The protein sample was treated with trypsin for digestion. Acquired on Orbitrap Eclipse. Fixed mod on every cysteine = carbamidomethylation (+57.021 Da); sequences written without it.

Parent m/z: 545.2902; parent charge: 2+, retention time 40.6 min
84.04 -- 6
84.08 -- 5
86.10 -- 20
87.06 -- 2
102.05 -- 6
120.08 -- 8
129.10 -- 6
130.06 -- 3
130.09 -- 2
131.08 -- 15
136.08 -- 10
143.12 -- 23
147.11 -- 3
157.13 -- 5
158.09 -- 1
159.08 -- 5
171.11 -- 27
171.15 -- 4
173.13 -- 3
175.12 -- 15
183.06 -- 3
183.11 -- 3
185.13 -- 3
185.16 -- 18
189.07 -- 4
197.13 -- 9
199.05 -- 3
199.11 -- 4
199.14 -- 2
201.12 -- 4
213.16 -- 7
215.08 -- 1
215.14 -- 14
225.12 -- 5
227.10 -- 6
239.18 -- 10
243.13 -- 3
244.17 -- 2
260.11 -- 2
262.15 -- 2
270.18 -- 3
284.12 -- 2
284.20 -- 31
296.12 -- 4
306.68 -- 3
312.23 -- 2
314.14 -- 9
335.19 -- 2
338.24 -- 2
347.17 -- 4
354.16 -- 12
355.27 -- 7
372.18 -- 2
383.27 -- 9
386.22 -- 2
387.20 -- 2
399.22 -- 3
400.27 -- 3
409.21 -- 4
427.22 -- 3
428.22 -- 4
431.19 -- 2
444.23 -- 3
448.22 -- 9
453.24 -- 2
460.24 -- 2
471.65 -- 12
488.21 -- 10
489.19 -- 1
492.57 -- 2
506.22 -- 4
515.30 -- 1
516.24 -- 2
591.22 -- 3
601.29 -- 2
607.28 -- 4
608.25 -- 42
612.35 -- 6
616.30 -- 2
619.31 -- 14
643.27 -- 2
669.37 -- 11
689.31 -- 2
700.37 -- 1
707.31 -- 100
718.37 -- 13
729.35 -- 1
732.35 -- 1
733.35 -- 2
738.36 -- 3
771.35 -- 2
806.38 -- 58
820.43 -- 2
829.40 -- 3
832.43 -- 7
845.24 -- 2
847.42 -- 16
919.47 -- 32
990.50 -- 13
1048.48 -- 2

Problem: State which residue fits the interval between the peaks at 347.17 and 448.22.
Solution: Here the gap is 101.05, a match for threonine (T) with its residue mass of 101.05.

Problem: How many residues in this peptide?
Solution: 10 amino acid residues.

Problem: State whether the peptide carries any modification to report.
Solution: Modifications to report: none.

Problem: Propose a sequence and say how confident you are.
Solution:
* VALVVCTGDR, 99%

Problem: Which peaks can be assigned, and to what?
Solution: immonium L/I (86.10), internal-TG-CO (131.08), a2 (143.12), internal-AL-CO (157.13), y1-NH3 (158.09), internal-TG (159.08), b2 (171.11), internal-VV-CO (171.15), y1 (175.12), internal-AL (185.13), internal-LV-CO (185.16), internal-VV (199.14), internal-LV (213.16), internal-VC (260.11), b3 (284.20), internal-LVV (312.23), y3 (347.17), y6++ (354.16), a4 (355.27), b4 (383.27), y4-NH3 (431.19), y4 (448.22), y8++ (460.24), y5-NH3 (591.22), y5 (608.25), y6 (707.31), y7 (806.38), y8 (919.47), y9 (990.50)

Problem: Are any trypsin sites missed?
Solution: None present.

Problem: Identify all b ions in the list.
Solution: b2, b3 and b4.

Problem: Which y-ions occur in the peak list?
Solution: y1, y3, y4, y5, y6, y7, y8 and y9.